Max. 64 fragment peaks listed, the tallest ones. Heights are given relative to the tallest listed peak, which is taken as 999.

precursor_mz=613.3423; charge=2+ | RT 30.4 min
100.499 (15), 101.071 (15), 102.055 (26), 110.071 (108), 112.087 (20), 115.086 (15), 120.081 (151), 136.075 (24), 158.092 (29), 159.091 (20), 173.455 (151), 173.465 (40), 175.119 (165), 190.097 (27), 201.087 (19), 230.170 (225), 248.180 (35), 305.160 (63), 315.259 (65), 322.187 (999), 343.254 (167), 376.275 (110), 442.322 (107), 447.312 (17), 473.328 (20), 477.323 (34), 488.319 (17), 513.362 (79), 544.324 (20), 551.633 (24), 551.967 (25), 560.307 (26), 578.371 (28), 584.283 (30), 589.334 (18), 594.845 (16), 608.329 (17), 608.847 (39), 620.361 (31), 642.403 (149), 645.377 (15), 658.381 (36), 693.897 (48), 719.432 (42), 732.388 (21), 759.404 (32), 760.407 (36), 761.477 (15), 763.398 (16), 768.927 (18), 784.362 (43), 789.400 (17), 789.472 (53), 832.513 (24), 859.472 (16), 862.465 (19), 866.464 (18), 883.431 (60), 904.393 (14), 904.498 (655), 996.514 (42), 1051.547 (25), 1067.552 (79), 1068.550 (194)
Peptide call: [TMT6plex]-LVAEFDFR
Estimated confidence: 99%
Modifications: a TMT 6/10/11-plex tag on the N-terminus
Chemical formula: C55[13C]4H89N12[15N]O15
Calculated monoisotopic mass: 1224.6706 Da
Matched intensity: 66%
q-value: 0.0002
Order taken from the database: none
Marked peaks: [(175.12, "y1 +R"), (322.19, "y2 +F"), (584.28, "y4 +FD"), (784.36, "y6 +AE"), (883.43, "y7 +V"), (343.25, "b1 +[TMT6plex]-L"), (442.32, "b2 +V"), (513.36, "b3 +A"), (642.40, "b4 +E"), (789.47, "b5 +F"), (904.50, "b6 +D"), (158.09, "y1-17"), (305.16, "y2-17"), (315.26, "a1"), (761.48, "a5"), (201.09, "internal AE"), (102.06, "imm. E"), (112.09, "imm. R-17"), (120.08, "imm. F"), (230.17, "tag ion")]

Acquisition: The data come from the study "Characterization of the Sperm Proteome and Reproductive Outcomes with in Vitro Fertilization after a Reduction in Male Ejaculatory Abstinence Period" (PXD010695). Organism of origin: Homo sapiens. Experimental condition: material: sperm from semen; clinical group: normal. Peptides were generated by digestion with trypsin. Instrument: Orbitrap Fusion; fragmentation: HCD.